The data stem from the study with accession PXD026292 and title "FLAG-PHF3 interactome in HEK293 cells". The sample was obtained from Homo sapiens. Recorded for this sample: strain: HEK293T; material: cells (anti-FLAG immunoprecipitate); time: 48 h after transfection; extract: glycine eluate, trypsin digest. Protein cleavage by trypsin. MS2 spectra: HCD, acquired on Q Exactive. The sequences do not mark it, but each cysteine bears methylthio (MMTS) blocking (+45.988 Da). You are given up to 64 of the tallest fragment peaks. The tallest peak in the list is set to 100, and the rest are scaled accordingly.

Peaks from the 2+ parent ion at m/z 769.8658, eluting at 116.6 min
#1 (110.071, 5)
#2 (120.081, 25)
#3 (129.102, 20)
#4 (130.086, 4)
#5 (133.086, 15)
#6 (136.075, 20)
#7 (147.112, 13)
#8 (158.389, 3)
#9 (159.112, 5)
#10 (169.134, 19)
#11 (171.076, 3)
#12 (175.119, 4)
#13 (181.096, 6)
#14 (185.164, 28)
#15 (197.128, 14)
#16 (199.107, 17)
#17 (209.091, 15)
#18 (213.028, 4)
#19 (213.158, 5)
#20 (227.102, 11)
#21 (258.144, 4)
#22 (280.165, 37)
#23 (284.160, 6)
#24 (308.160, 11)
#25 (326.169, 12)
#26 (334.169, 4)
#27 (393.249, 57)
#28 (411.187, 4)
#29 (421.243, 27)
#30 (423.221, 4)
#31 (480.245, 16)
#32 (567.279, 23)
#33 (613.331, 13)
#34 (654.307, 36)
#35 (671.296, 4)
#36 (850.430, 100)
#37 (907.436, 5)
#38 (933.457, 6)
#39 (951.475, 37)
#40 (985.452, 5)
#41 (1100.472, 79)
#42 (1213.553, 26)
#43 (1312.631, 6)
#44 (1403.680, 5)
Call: EPVICTPVSSGFEK - 0.99
PTMs: only the fixed ones; Bonds covered: 10 of 13; Source protein: Gem-associated protein 5 (GEMIN5, Q8TEQ6)
Annotation:
m/z 850.430: y8
m/z 1100.472: y10
m/z 951.475: y9
m/z 654.307: y6
m/z 185.164: int VI-CO
m/z 421.243: b4-H2O
m/z 1213.553: y11
m/z 120.081: immonium F
m/z 567.279: y5
m/z 129.102: y1-H2O
m/z 169.134: int PV-CO
m/z 199.107: a2
m/z 480.245: y4
m/z 209.091: b2-H2O
m/z 197.128: int PV
m/z 147.112: y1
m/z 326.169: b3
m/z 227.102: b2
m/z 308.160: b3-H2O
m/z 1312.631: y12
m/z 284.160: int PVS
m/z 933.457: y9-H2O
m/z 213.158: int VI
m/z 130.086: y1-NH3
m/z 258.144: y2-H2O
m/z 423.221: y3